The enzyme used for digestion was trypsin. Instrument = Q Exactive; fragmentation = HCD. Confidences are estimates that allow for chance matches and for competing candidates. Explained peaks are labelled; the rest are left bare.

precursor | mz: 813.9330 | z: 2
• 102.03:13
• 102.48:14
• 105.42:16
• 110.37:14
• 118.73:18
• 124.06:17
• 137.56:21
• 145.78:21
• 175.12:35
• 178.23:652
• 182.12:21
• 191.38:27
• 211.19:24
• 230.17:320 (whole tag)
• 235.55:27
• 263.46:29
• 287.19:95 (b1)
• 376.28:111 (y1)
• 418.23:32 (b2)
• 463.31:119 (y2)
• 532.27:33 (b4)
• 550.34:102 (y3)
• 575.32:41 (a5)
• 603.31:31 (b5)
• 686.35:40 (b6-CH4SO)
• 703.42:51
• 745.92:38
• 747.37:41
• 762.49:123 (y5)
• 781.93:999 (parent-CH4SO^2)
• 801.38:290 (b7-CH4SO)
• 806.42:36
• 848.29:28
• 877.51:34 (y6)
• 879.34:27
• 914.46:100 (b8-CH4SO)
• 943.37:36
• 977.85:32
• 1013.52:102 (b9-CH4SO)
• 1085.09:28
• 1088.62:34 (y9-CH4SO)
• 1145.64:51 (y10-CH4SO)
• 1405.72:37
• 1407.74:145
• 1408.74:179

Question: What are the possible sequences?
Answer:
  (+229.16)-GMGGAM(+15.99)DLVSSK(+229.16) | firm

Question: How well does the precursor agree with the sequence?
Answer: The theoretical m/z is 813.9334, which gives an error of -0.5 ppm.

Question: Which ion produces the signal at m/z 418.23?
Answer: The ion b2 gives the peak at m/z 418.23; it corresponds to the first 2 residues (GM), charge 1+.

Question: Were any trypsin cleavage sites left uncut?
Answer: No.

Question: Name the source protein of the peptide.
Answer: Succinyl-CoA:3-ketoacid coenzyme A transferase 2A, mitochondrial (Oxct2a, Q5XIJ9), residues 420 to 431; it is shared, with other genes numbering 2.